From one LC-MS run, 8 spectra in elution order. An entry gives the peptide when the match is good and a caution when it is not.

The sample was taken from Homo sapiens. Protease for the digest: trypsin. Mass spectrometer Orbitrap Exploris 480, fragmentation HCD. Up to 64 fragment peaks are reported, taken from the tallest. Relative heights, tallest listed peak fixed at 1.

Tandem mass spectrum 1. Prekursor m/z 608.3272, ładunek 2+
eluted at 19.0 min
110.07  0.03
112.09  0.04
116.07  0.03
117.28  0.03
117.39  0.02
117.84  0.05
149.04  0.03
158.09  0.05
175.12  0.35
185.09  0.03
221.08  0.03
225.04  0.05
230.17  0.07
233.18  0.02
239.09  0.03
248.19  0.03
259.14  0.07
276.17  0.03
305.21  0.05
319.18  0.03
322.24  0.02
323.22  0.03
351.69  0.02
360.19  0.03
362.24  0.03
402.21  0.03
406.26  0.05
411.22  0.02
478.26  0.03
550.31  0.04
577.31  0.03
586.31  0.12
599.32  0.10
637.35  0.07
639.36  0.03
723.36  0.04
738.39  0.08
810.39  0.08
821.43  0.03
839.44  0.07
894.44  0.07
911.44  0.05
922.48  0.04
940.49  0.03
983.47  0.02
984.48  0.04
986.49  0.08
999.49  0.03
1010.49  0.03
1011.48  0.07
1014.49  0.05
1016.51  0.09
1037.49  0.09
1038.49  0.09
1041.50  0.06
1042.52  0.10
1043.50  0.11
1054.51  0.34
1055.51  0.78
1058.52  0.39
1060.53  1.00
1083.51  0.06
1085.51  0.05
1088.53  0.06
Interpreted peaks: 175.12 -> y1, 276.17 -> y2, 478.26 -> y4, 723.36 -> y7, 810.39 -> y8, 406.26 -> b1, 550.31 -> b3, 637.35 -> b4, 738.39 -> b5, 839.44 -> b6, 940.49 -> b7, 158.09 -> y1-NH3, 259.14 -> y2-NH3, 360.19 -> y3-NH3, 821.43 -> b6-H2O, 922.48 -> b7-H2O, 599.32 -> precursor-H2O(2+), 112.09 -> immonium R-NH3, 305.21 -> tag ion
Putative peptide: (tmtpro)-TSGSTTTTR [0.99]
Residues whose order the peaks leave open: none

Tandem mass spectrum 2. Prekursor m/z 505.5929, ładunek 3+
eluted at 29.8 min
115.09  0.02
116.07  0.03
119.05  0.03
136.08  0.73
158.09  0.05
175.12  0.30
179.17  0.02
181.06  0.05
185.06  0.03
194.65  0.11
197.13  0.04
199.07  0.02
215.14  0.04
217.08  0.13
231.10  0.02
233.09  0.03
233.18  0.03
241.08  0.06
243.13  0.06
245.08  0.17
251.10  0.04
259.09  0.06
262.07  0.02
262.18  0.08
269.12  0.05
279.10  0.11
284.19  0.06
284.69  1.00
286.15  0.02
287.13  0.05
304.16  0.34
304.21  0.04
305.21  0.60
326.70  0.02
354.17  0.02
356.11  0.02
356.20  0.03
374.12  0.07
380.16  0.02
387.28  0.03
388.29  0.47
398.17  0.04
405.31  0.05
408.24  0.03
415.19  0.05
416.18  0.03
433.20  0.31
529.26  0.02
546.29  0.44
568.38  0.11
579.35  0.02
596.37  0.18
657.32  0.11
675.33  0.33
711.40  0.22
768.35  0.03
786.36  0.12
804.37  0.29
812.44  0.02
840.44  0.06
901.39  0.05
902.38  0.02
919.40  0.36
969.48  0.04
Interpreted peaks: 175.12 -> y1, 304.16 -> y2, 433.20 -> y3, 546.29 -> y4, 675.33 -> y5, 804.37 -> y6, 919.40 -> y7, 596.37 -> b2, 711.40 -> b3, 356.20 -> b3(2+), 840.44 -> b4, 969.48 -> b5, 158.09 -> y1-NH3, 286.15 -> y2-H2O, 287.13 -> y2-NH3, 415.19 -> y3-H2O, 416.18 -> y3-NH3, 529.26 -> y4-NH3, 657.32 -> y5-H2O, 786.36 -> y6-H2O, 901.39 -> y7-H2O, 902.38 -> y7-NH3, 579.35 -> b2-NH3, 405.31 -> a1, 568.38 -> a2, 812.44 -> a4, 215.14 -> EL-CO internal, 217.08 -> DE-CO internal, 231.10 -> EE-CO internal, 241.08 -> EE-H2O internal, 243.13 -> EL internal, 245.08 -> DE internal, 251.10 -> YD-CO internal, 259.09 -> EE internal, 279.10 -> YD internal, 356.11 -> DEE-H2O internal, 374.12 -> DEE internal, 136.08 -> immonium Y, 305.21 -> tag ion
Putative peptide: K(tmtpro)YDEELEER [0.95]
Residues whose order the peaks leave open: K1-Y2

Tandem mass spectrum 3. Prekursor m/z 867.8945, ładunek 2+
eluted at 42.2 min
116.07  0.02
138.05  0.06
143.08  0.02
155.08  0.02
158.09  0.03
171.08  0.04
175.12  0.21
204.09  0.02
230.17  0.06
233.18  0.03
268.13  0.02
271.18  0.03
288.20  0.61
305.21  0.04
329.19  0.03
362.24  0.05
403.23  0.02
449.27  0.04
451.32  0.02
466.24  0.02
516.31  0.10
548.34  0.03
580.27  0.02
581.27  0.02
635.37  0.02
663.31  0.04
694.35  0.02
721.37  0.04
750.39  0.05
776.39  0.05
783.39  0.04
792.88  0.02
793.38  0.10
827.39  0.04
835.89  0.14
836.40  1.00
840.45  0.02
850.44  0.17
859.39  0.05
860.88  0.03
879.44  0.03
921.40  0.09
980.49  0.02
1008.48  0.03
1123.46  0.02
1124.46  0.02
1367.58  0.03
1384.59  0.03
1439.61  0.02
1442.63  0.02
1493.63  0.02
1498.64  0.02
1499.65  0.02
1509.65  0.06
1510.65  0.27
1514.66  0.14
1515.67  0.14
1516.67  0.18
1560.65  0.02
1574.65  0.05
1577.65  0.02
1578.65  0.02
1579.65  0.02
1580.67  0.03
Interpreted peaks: 175.12 -> y1, 288.20 -> y2, 580.27 -> y4, 362.24 -> b1, 449.27 -> b2, 548.34 -> b3, 635.37 -> b4, 750.39 -> b5, 879.44 -> b6, 1008.48 -> b7, 158.09 -> y1-NH3, 271.18 -> y2-NH3, 663.31 -> y5-CH4SO, 921.40 -> y7-CH4SO, 1123.46 -> y9-CH4SO, 980.49 -> a7, 835.89 -> precursor-CH4SO(2+), 859.39 -> precursor-NH3(2+), 305.21 -> tag ion, 1124.46 -> y9-CH4SO isotope
Putative peptide: (tmtpro)-GSVSDEEM(ox)M(diox)ELR [0.85]
Residues whose order the peaks leave open: M9-E10

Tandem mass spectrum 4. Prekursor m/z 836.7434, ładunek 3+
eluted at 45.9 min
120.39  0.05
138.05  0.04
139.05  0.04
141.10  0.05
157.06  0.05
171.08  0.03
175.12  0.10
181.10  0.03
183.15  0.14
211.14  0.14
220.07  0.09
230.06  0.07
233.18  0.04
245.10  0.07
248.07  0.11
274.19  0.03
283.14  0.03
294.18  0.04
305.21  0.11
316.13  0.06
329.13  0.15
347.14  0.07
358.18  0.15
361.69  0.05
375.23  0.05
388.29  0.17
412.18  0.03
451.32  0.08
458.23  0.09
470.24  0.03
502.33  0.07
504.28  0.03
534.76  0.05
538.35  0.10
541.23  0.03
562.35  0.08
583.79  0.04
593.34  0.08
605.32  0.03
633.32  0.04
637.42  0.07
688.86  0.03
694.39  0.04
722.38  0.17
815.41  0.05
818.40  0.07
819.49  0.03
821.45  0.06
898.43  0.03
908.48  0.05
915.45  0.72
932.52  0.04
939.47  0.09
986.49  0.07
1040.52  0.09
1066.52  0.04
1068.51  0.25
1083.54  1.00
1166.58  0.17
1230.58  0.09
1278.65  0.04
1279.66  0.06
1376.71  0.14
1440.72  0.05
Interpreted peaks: 175.12 -> y1, 274.19 -> y2, 375.23 -> y3, 504.28 -> y4, 633.32 -> y5, 818.40 -> y7, 915.45 -> y8, 458.23 -> y8(2+), 986.49 -> y9, 1083.54 -> y10, 1230.58 -> y11, 1440.72 -> y13, 248.07 -> b2, 347.14 -> b3, 939.47 -> b5, 470.24 -> b5(2+), 1068.51 -> b6, 534.76 -> b6(2+), 1278.65 -> b8, 898.43 -> y8-NH3, 1066.52 -> y10-NH3, 1166.58 -> y11-CH4SO, 1279.66 -> y12-CH4SO, 1376.71 -> y13-CH4SO, 230.06 -> b2-H2O, 329.13 -> b3-H2O, 220.07 -> a2, 1040.52 -> a6, 815.41 -> precursor-CH4SO(3+), 183.15 -> PI-CO internal, 211.14 -> PI internal, 245.10 -> M(ox)P internal, 283.14 -> PGQ internal, 316.13 -> M(ox)PA internal, 358.18 -> PIM(ox) internal, 412.18 -> PGQE internal, 541.23 -> PGQEE internal, 562.35 -> K(tmtpro)E internal, 593.34 -> C(cam)K(tmtpro) internal, 722.38 -> C(cam)K(tmtpro)E internal, 821.45 -> VC(cam)K(tmtpro)E internal, 305.21 -> tag ion
Putative peptide: C(cam)SVC(cam)K(tmtpro)EPIM(ox)PAPGQEETVR [0.99]
Residues whose order the peaks leave open: C1-S2, C4-K5, P7-I8, G13-Q14

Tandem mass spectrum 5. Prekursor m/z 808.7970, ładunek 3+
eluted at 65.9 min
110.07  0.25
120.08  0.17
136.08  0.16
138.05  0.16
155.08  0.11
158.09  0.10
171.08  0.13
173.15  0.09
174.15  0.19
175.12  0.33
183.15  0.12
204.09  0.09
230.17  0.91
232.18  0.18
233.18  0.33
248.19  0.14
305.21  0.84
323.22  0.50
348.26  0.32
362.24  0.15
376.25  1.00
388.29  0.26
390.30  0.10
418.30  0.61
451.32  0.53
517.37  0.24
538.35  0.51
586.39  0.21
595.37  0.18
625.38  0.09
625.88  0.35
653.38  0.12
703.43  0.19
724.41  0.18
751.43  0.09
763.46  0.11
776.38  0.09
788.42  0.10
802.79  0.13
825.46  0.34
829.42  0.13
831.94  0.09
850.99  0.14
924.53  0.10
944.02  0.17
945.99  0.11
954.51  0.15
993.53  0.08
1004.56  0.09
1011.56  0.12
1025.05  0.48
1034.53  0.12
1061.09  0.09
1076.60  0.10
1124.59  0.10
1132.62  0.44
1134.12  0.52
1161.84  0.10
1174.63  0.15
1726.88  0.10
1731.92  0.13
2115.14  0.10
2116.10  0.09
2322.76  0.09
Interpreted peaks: 451.32 -> y1, 538.35 -> y2, 653.38 -> y3, 724.41 -> y4, 825.46 -> y5, 924.53 -> y6, 1011.56 -> y7, 1174.63 -> y8, 954.51 -> y12(2+), 418.30 -> b1, 517.37 -> b2, 703.43 -> b4, 625.88 -> b6(2+), 850.99 -> b10(2+), 944.02 -> b12(2+), 390.30 -> a1, 802.79 -> precursor-H2O(3+), 136.08 -> immonium Y, 305.21 -> tag ion
Putative peptide: (tmtpro)-IVADK(tmtpro)DYSVTAN(deam)SK(tmtpro) [0.99]
Residues whose order the peaks leave open: A3-D4, K5-D6

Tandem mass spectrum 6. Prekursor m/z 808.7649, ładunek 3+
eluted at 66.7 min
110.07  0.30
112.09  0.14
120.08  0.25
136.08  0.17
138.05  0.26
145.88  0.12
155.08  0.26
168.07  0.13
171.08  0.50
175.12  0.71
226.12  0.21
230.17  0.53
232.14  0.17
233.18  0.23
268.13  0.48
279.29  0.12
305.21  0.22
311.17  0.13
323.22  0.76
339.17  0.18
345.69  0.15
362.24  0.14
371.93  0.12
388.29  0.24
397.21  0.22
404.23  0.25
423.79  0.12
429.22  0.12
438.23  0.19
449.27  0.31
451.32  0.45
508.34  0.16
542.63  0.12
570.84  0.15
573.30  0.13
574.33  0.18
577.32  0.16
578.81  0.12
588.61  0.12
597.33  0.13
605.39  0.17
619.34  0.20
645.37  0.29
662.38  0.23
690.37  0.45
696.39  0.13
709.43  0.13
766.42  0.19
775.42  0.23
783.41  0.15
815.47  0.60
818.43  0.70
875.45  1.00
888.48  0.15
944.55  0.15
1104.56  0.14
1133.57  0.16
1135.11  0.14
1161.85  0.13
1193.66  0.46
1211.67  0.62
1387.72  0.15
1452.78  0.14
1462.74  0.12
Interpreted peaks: 175.12 -> y1, 404.23 -> y4, 574.33 -> y6, 645.37 -> y7, 815.47 -> y9, 1211.67 -> y13, 1452.78 -> y16, 775.42 -> y17(2+), 362.24 -> b1, 449.27 -> b2, 619.34 -> b4, 690.37 -> b5, 818.43 -> b6, 875.45 -> b7, 1193.66 -> y13-H2O, 597.33 -> y13-H2O(2+), 766.42 -> y17-H2O(2+), 662.38 -> a5, 155.08 -> GP internal, 171.08 -> P(ox)G internal, 268.13 -> GPP(ox) internal, 339.17 -> PP(ox)GA internal, 397.21 -> P(ox)GP(ox)L internal, 112.09 -> immonium R-NH3, 305.21 -> tag ion
Putative peptide: (tmtpro)-GSP(ox)GAQGPP(ox)GAP(ox)GP(ox)LGIAGITGAR [0.70]

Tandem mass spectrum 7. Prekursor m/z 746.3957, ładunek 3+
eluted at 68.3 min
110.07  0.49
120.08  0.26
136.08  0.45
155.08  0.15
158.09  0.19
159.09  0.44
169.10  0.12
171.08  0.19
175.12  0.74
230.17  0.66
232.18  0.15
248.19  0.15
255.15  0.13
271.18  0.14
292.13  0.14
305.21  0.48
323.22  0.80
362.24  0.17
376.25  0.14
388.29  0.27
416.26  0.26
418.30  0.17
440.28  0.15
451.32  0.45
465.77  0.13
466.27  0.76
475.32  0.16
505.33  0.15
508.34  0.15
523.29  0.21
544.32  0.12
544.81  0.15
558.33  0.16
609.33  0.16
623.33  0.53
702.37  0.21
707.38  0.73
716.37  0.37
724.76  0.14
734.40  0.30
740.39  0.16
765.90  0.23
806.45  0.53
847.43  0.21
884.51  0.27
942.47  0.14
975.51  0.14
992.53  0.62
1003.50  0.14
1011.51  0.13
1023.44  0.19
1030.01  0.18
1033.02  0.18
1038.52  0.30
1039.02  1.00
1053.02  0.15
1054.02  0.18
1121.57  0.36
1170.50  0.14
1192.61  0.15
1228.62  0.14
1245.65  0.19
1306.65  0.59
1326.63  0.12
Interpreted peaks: 175.12 -> y1, 416.26 -> y4, 544.32 -> y5, 707.38 -> y6, 806.45 -> y7, 992.53 -> y8, 1121.57 -> y9, 1192.61 -> y10, 1306.65 -> y11, 466.27 -> b5(2+), 523.29 -> b6(2+), 1245.65 -> b8, 623.33 -> b8(2+), 716.37 -> b9(2+), 765.90 -> b10(2+), 847.43 -> b11(2+), 158.09 -> y1-NH3, 271.18 -> y2-NH3, 558.33 -> b2-NH3, 1228.62 -> b8-NH3, 740.39 -> precursor-H2O(3+), 292.13 -> YQ internal, 136.08 -> immonium Y, 159.09 -> immonium W, 305.21 -> tag ion
Putative peptide: (tmtpro)-RNLQN(deam)NAEWVYQGAIR [0.90]
Residues whose order the peaks leave open: R1-N5, G13-I15

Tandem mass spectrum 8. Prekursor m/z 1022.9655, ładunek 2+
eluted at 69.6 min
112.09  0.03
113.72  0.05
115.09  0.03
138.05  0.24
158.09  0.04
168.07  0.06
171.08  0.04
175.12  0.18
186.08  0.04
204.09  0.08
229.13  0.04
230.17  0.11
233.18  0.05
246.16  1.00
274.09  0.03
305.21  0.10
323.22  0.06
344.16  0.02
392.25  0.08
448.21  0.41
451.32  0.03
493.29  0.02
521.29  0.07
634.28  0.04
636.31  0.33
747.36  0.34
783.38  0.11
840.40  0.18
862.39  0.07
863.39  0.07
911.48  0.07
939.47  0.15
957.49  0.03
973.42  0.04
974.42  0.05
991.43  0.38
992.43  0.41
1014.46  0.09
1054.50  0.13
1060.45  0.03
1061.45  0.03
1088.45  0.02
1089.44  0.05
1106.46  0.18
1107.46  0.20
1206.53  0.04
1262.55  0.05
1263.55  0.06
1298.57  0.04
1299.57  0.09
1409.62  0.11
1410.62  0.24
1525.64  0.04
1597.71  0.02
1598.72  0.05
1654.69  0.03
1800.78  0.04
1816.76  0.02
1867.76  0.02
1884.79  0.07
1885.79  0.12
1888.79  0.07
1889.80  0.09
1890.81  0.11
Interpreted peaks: 175.12 -> y1, 246.16 -> y2, 448.21 -> y4, 634.28 -> y6, 747.36 -> y7, 862.39 -> y8, 991.43 -> y9, 1106.46 -> y10, 1262.55 -> y12, 1409.62 -> y13, 392.25 -> b1, 521.29 -> b2, 636.31 -> b3, 783.38 -> b4, 840.40 -> b5, 939.47 -> b6, 1054.50 -> b7, 1298.57 -> b9, 1597.71 -> b12, 158.09 -> y1-NH3, 229.13 -> y2-NH3, 344.16 -> y3-NH3, 973.42 -> y9-H2O, 1088.45 -> y10-H2O, 493.29 -> a2, 911.48 -> a6, 112.09 -> immonium R-NH3, 305.21 -> tag ion, 863.39 -> y8 isotope, 974.42 -> y9-H2O isotope, 992.43 -> y9 isotope, 1107.46 -> y10 isotope, 1263.55 -> y12 isotope, 1598.72 -> b12 isotope
Putative peptide: (tmtpro)-SEDFGVN(deam)EDLADSDAR [0.99]
Residues whose order the peaks leave open: A11-D12, S13-D14